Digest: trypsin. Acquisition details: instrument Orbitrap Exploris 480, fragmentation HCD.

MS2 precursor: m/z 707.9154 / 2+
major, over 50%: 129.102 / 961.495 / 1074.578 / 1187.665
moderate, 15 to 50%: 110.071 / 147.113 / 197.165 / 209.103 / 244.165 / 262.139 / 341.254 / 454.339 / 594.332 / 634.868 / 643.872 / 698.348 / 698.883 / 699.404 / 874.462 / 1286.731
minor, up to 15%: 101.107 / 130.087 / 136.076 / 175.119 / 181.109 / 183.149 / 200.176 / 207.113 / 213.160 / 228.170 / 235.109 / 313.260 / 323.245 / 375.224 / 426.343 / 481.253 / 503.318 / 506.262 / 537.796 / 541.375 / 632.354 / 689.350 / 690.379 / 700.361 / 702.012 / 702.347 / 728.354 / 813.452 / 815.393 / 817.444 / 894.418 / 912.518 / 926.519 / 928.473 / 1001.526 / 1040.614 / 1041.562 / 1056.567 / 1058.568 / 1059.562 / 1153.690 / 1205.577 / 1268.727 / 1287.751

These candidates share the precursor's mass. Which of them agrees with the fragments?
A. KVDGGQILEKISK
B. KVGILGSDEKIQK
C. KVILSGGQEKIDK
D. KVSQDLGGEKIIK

C, which is KVILSGGQEKIDK. Matched fragment ions of the b and y series: 8 for A, 8 for B, 24 for C and 8 for D.

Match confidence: firm, 99%
Ions assigned: a1 101.107; y1-H2O 129.102; y1-NH3 130.087; y1 147.113; a2 200.176; int. VI 213.160; b2 228.170; y2 262.139; a3 313.260; b3-H2O 323.245; b3 341.254; y3 375.224; a4 426.343; b4 454.339; y9^2 481.253; y4 503.318; y10^2 537.796; b5 541.375; y11^2 594.332; y5 632.354; b12^2 634.868; y12^2 643.872; precursor-NH3^2 699.404; y7 817.444; y8 874.462; b9 912.518; y9 961.495; b10 1040.614; y10-H2O 1056.567; y10 1074.578; b11 1153.690; y11 1187.665; b12 1268.727; y12 1286.731